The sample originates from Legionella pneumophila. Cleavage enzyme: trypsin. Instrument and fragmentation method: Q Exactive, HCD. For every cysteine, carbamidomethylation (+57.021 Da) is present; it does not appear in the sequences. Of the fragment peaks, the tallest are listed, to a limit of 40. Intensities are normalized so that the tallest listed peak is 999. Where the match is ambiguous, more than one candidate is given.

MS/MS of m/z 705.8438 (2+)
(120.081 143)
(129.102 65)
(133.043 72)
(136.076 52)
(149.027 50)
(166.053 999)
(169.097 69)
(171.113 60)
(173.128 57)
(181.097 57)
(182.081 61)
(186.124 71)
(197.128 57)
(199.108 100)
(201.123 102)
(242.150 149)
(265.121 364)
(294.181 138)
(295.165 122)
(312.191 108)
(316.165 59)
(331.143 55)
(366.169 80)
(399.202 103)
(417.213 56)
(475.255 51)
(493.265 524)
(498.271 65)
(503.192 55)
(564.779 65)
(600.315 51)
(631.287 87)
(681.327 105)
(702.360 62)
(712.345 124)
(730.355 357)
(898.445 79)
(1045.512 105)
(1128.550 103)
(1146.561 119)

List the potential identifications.
LGCGDKVPAFTVM(+15.99)
Confidence: almost certain, 99%

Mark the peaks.
y1 = 166.053, y2 = 265.121, y3 = 366.169, y6 = 681.327, b2 = 171.113, b3 = 331.143, b5 = 503.192, b6 = 631.287, b7 = 730.355, b9 = 898.445, b10 = 1045.512, b11 = 1146.561, y2-CH4SO = 201.123, b7-H2O = 712.345, b11-H2O = 1128.550, b11-H2O++ = 564.779, a7 = 702.360, internal PA = 169.097, internal VP = 197.128, internal PAF = 316.165, internal PAFT = 417.213, imm F = 120.081, imm C(cam) = 133.043

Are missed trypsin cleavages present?
1 altogether: after K6.

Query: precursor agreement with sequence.
Calculated m/z 705.8414 implies an error of +3.4 ppm.

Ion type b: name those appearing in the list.
b2, b3, b5, b6, b7, b9, b10 and b11.